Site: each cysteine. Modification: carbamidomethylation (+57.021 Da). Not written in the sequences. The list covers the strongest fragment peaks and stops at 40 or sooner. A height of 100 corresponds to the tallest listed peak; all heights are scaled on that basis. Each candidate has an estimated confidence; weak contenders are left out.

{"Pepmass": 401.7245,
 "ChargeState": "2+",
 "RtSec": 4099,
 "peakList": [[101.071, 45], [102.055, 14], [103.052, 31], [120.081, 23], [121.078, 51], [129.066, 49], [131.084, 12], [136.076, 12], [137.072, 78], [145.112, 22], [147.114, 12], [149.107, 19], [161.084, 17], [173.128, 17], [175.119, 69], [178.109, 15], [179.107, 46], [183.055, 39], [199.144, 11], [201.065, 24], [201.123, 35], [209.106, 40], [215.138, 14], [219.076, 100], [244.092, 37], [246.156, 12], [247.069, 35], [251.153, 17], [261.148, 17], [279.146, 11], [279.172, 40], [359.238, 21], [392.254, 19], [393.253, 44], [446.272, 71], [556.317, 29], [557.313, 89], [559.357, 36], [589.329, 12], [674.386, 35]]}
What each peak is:
| m/z | ion |
|---|---|
| 175.119 | y(1) |
| 246.156 | y(2) |
| 359.238 | y(3) |
| 446.272 | y(4) |
| 559.357 | y(5) |
| 674.386 | y(6) |
| 129.066 | b(2) |
| 244.092 | b(3) |
| 101.071 | a(2) |
Rank 1: GADLSLAR
Confidence in the match: very strong, 99%
Other contenders: n/a
Modified residues: none
Error: -0.0 ppm
Bond coverage: 6 of 7
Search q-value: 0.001
Protein: Pentapeptide repeat-containing protein (LOC112288217, A0A2K1JU91)
Position in protein: 177-184
Protein's organism: Physcomitrium patens

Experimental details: The specimen is from Physcomitrium patens. Conditions of this sample: material: protonema; treatment: low light; mixed genotypes: wild type background (plastid roGFP2 sensor line) and gr1 knockout. The digestion used trypsin. Peptides were fragmented with HCD and the spectra were recorded on Q Exactive.